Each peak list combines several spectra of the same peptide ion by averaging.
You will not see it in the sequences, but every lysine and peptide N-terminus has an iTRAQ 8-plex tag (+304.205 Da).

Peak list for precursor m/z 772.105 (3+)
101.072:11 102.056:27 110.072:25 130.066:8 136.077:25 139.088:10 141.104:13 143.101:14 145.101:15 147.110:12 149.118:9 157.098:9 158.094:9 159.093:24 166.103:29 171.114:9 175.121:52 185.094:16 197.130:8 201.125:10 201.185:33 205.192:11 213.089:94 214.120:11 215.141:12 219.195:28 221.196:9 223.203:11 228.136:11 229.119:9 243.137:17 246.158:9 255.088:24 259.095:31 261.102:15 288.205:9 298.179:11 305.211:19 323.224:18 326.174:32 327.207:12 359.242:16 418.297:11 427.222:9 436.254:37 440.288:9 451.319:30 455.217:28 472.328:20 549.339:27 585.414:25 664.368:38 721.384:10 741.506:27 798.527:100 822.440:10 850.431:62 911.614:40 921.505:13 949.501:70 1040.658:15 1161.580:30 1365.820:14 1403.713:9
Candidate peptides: {"MLN(+0.98)GEVPDLELGGVLIALR": "confident, 99%"}
PTMs: deamidation on N3
Theoretical neutral mass: 2313.2921 Da
Protein's organism: Escherichia coli
Residues whose order the peaks leave open: P7-D8, G13-V14
Identified fragments: 798.527 -> y8 | 213.089 -> int PD | 949.501 -> b6 | 850.431 -> b5 | 175.121 -> y1 | 911.614 -> y9 | 664.368 -> b3 | 436.254 -> b1 | 326.174 -> int EVP | 1161.580 -> b8 | 455.217 -> int PDLE | 549.339 -> b2 | 102.056 -> imm. E | 741.506 -> y7 | 585.414 -> y5 | 472.328 -> y4 | 305.211 -> tag ion | 243.137 -> int LE | 359.242 -> y3 | 185.094 -> int PD-CO | 1040.658 -> y10 | 1365.820 -> y13 | 921.505 -> a6 | 215.141 -> int LE-CO | 327.207 -> int LGGV | 214.120 -> int GGV | 228.136 -> int LGG | 721.384 -> b4 | 201.125 -> int LN(+0.98)-CO | 822.440 -> a5 | 1403.713 -> b10 | 171.114 -> int LG | 288.205 -> y2 | 229.119 -> int LN(+0.98) | 157.098 -> int GV | 158.094 -> y1-NH3 | 197.130 -> int VP

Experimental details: Sample source (organism): Escherichia coli. Precursors were fragmented using HCD.